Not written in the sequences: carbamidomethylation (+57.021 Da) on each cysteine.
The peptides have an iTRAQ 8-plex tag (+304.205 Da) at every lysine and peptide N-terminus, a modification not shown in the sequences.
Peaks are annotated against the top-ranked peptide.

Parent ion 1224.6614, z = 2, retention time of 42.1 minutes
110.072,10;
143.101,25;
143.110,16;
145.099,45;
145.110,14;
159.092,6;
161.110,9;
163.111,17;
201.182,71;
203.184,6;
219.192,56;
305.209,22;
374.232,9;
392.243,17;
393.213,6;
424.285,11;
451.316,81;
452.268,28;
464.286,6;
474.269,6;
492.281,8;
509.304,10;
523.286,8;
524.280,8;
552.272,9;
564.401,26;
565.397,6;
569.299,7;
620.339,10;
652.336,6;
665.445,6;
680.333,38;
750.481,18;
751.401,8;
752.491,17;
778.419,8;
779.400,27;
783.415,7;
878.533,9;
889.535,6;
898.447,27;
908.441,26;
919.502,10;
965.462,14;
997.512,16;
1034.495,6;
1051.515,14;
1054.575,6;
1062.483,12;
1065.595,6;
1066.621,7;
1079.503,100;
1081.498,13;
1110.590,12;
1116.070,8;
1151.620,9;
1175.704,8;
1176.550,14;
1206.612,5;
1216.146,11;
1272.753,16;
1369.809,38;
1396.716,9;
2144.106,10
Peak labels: y1 +K (451.32), y2 +L (564.40), y3 +W (750.48), y4 +Q (878.53), y7 +PTV (1175.70), y8 +P (1272.75), y9 +P (1369.81), b1 +S (392.24), b2 +C (552.27), b3 +Q (680.33), b4 +V (779.40), b5 +E (908.44), b6 +G (965.46), b7 +N (1079.50), b8 +P (1176.55), b7-NH3 (1062.48), a2 (524.28), a3 (652.34), a4 (751.40), a7 (1051.52), prec-NH3²⁺ (1216.15), internal PPPT (393.21), internal PPPTV (492.28), internal PPTVQ (523.29), internal PPPTVQ (620.34), immonium W (159.09), tag ion (305.21)
Rank 1: SCQVEGNPPPTVQWLK
Probability: 0.99
Other possibilities: -
Mods: only the fixed ones
Elemental formula: C95[13C]14H174N28[15N]2O31S
Backbone bonds with an ion: 13 of 15
Protein match: Basigin (C7M84_009203, A0A3R7MY06)
Position in protein: 137-152
Observed mass: 2447.308 Da
Peptide ends: one end was not made by the enzyme
Order taken from the database: P10-V12

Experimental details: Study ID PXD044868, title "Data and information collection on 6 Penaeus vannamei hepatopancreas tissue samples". The sample was taken from Penaeus vannamei. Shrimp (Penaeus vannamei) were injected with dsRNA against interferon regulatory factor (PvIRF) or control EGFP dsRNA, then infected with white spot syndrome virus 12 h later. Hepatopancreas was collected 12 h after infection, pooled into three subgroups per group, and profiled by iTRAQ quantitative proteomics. Sample conditions: material: hepatopancreas; treatment: white spot syndrome virus infection; time: 12 h post infection. Proteins were subjected to digestion with trypsin. Measurements were performed with Q Exactive HF as the instrument.